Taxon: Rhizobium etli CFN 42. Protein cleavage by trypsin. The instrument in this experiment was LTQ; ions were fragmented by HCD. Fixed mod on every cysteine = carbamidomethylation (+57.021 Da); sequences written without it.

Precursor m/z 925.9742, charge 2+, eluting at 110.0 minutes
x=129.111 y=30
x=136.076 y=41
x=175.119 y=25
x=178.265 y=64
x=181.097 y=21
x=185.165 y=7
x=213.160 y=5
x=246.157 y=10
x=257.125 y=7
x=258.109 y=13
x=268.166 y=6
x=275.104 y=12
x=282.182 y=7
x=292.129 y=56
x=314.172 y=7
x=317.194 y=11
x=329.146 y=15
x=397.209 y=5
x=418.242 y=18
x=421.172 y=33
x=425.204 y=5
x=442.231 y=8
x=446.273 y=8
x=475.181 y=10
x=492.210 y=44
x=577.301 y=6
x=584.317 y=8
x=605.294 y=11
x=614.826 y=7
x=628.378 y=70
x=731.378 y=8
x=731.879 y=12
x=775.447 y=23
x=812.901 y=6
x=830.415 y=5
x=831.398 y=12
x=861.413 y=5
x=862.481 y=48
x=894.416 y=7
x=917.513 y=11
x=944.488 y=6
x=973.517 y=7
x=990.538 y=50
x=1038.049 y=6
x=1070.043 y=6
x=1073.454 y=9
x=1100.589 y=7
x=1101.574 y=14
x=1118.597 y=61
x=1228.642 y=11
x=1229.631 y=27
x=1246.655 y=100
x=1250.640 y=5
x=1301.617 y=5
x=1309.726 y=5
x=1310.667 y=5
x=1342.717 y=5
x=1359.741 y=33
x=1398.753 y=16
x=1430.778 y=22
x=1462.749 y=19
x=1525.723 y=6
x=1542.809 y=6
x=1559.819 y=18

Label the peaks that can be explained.
y1 175.12 | y2 246.16 | y3 317.19 | y4 418.24 | y6 628.38 | y7 775.45 | y8 862.48 | y9 990.54 | y10 1118.60 | y11 1246.66 | y12 1359.74 | y13 1430.78 | y14 1559.82 | b2 292.13 | b3 421.17 | b4 492.21 | b5 605.29 | b7 861.41 | y9-NH3 973.52 | y10-H2O 1100.59 | y10-NH3 1101.57 | y11-H2O 1228.64 | y11-NH3 1229.63 | y11-H2O^2+ 614.83 | y12-NH3 1342.72 | b2-NH3 275.10 | b4-NH3 475.18 | a5 577.30 | int(QQ) 257.13 | int(QE) 258.11 | int(EAI) 314.17 | int(QEA) 329.15 | int(QEAI) 442.23 | imm(Y) 136.08

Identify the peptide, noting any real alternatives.
  YQEAIQQQSFPITAAR (prob. 99%)

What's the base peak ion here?
m/z 1246.655 is identified as y11, representing the last 11 residues (QQQSFPITAAR), charge 1+.

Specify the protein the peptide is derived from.
non-specific protein-tyrosine kinase (pssP, Q2K589), residues 419 to 434.

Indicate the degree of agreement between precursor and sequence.
theoretical_mz=925.9734; error=+0.9 ppm.